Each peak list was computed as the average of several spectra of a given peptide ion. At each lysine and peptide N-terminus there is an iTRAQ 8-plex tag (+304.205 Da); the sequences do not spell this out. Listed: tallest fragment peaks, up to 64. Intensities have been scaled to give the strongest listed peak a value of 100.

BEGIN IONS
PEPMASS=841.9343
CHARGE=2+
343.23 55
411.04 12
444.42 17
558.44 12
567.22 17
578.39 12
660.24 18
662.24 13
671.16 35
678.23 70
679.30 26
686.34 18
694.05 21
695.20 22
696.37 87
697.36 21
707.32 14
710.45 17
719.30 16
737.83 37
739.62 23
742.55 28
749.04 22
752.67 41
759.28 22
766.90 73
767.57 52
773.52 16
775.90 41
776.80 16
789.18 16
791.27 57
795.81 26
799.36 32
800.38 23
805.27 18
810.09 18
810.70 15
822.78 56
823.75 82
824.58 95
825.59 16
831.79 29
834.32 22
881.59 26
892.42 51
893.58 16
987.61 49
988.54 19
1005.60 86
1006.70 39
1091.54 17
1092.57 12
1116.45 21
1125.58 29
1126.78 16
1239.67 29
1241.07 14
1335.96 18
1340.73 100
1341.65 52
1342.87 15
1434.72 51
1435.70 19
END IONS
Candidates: {"DFEPVLSM[+15.9949]TPLN": "99%"}
PTMs: oxidation on M8
Chemical formula: C68[13C]7H119N16[15N]O24S
Calculated monoisotopic mass: 1681.8540 Da
Source protein: Photosystem II CP43 reaction center protein (psbC, P56778)
Residues whose order the peaks leave open: D1-F2, P4-V5, S7-M8, P10-N12
Assigned peaks: 1340.73 [b9], 696.37 [b3], 1005.60 [b6], 678.23 [y6], 791.27 [y7], 343.23 [y3], 1341.65 [b9 13C], 892.42 [b5], 987.61 [y9], 1006.70 [b6 13C], 1239.67 [b8], 679.30 [y6 13C], 1116.45 [y10], 697.36 [b3 13C], 988.54 [y9 13C], 567.22 [b2], 444.42 [y4], 893.58 [b5 13C]

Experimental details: The biological material was derived from Arabidopsis thaliana. Tandem mass spectra were obtained by CID. Expect fragment mass errors of up to 0.5 m/z.